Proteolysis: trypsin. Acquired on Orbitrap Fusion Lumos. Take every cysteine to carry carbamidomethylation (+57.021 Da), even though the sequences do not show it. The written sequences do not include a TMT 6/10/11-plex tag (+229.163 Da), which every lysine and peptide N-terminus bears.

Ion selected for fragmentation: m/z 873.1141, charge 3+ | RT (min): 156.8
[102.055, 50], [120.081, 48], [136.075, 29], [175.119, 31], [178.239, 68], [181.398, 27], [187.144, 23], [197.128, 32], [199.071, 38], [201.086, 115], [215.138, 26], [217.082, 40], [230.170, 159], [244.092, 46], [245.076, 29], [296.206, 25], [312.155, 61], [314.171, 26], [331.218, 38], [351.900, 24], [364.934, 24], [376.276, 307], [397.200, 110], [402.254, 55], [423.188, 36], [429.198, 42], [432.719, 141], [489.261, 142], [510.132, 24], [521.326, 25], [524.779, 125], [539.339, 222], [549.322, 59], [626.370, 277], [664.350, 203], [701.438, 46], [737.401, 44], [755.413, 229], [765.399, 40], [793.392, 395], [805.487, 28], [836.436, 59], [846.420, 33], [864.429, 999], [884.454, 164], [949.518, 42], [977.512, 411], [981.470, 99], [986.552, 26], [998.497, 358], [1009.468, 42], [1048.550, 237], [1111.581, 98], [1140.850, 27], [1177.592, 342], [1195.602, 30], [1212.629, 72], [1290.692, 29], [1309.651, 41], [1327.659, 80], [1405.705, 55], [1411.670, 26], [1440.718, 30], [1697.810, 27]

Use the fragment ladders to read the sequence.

Precursor m/z = 873.1141, charge = 3+, neutral mass = 2616.320 Da.

y ladder from the C-terminus, baseline water + proton = 19.018:
y1 376.276: +357.258 = K(+229.16)
y2 539.339: +163.063 = Y
y3 626.370: +87.031 = S
y4 755.413: +129.043 = E
y5 884.454: +129.041 = E
y6 998.497: +114.043 = N
y7 1111.581: +113.084 = L/I
y8 1212.629: +101.048 = T
y9 1327.659: +115.030 = D
Subtract the last y ion from the whole peptide (MH+): 1289.67 = an unread stretch

With a proton (1.007) as the starting point, the b ladder from the N-terminus reads:
b1 331.218: +330.211 = T with the terminal +229.16
b2 402.254: +71.036 = A
b3 549.322: +147.068 = F
b4 664.350: +115.028 = D
b5 793.392: +129.042 = E
b6 864.429: +71.037 = A
b7 977.512: +113.083 = L/I
b8 1048.550: +71.038 = A
b9 1177.592: +129.042 = E
b11 1405.705: +228.113 = a gap, perhaps D + L/I, or E + V, or M + P

Between the cleavages of b 1177.592 and y 1327.659, by the precursor mass: 113.08 = L/I

The matched peptide reads TAFDEAIAELDTLNEESYK and has a calculated mass of 2616.321 Da. The ladders do not distinguish L from I.

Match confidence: 99%
Interpreted peaks: immonium E at 102.06, immonium F at 120.08, immonium Y at 136.08, TL-CO internal at 187.14, TL-H2O internal at 197.13, DT-H2O internal at 199.07, EA internal at 201.09, TL internal at 215.14, DT internal at 217.08, cleaved tag at 230.17, NE internal at 244.09, DE internal at 245.08, EAI internal at 314.17, b1+ at 331.22, y1+ at 376.28, b2+ at 402.25, DEAI internal at 429.20, a3+ at 521.33, y2+ at 539.34, b3+ at 549.32, y3+ at 626.37, b4+ at 664.35, y4-H2O+ at 737.40, y4+ at 755.41, a5+ at 765.40, b5+ at 793.39, a6+ at 836.44, b6-H2O+ at 846.42, b6+ at 864.43, y5+ at 884.45, a7+ at 949.52, b7+ at 977.51, y6-NH3+ at 981.47, y6+ at 998.50, b8+ at 1048.55, y7+ at 1111.58, b9+ at 1177.59, y8-NH3+ at 1195.60, y8+ at 1212.63, y9-H2O+ at 1309.65, y9+ at 1327.66, b11+ at 1405.71